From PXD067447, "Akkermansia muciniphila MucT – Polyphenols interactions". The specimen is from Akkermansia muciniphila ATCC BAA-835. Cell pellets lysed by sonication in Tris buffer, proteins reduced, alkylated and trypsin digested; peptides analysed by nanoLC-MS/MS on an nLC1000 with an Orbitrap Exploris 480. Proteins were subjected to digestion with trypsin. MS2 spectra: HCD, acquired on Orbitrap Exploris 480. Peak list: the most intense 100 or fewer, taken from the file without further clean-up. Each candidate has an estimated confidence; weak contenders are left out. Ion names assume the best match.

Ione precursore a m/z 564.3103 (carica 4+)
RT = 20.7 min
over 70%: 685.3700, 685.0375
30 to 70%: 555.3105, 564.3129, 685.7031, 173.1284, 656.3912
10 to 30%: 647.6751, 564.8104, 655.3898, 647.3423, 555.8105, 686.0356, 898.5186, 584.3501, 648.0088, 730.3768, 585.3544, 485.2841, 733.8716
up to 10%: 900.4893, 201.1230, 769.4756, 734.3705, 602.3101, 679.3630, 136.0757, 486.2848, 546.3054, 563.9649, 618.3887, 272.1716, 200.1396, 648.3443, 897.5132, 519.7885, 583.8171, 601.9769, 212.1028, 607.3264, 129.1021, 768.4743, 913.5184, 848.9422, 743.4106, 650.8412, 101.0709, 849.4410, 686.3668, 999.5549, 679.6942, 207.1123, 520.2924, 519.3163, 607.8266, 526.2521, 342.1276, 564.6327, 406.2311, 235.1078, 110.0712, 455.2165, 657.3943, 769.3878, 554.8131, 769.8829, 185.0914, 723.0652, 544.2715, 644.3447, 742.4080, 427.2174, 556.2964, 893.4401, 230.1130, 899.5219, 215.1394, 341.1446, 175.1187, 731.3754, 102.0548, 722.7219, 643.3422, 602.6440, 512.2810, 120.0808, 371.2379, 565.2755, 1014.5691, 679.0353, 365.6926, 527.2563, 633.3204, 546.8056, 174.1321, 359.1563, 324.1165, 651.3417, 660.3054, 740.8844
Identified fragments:
101.0709 → Q immonium
129.1021 → y1-H2O
406.2311 → y4
519.3163 → y5
519.7885 → b9²⁺
520.2924 → b9²⁺ isotope
564.3129 → prec⁴⁺
583.8171 → b10²⁺
618.3887 → y6
733.8716 → b13²⁺
734.3705 → b13²⁺ isotope
769.3878 → b14²⁺
769.8829 → b14²⁺ isotope
Suggested sequence: RPVSRLDVDQQGDAVVITTGK [90%]
Precursor error: +1.9 ppm
Matched intensity: 13%
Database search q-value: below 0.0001
Precursor neutral mass: 2253.212 Da
Order not shown by the fragments: R1-D9, Q11-D13, T18-K21